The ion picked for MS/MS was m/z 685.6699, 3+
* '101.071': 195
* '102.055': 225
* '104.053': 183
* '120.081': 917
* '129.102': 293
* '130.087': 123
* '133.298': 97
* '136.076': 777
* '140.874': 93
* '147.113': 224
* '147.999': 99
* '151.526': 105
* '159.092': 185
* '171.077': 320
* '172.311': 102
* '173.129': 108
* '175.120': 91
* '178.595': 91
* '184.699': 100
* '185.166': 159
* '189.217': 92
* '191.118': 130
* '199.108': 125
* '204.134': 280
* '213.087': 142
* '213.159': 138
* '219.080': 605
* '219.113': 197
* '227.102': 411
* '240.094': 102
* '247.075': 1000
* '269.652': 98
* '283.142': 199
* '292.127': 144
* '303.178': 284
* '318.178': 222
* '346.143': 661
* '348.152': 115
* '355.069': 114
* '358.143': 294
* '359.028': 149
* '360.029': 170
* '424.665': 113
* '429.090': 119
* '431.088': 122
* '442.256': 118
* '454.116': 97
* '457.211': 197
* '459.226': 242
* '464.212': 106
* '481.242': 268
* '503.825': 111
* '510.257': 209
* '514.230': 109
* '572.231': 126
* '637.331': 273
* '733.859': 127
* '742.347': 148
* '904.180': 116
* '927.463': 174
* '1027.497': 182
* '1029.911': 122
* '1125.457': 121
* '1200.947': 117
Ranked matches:
1. DMVILPEMVGSM[+15.9949]VGVYNGK (fairly high, 95%)
Mods: oxidation on M12 | Chemical formula: C89H147N21O28S3 | Calculated mass: 2053.9887 Da | Error: -0.4 ppm | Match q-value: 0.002 | Measured neutral mass: 2053.988 Da | Stretches of unproven order: D1-M2, P6-V9, G10-V13, G14-V15
Peak labels: 102.055 -> immonium E, 104.053 -> immonium M, 129.102 -> y(1)-H2O, 130.087 -> y(1)-NH3, 136.076 -> immonium Y, 147.113 -> y(1), 204.134 -> y(2), 219.080 -> a(2), 247.075 -> b(2), 318.178 -> y(3), 346.143 -> b(3), 358.143 -> PEM internal, 457.211 -> PEMV internal, 459.226 -> b(4), 464.212 -> y(4)-NH3, 481.242 -> y(4), 514.230 -> PEMVG internal, 637.331 -> y(6), 742.347 -> y(14)++, 1027.497 -> y(10)

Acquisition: Proteins were cut into peptides with trypsin. The instrument in this experiment was Q Exactive HF.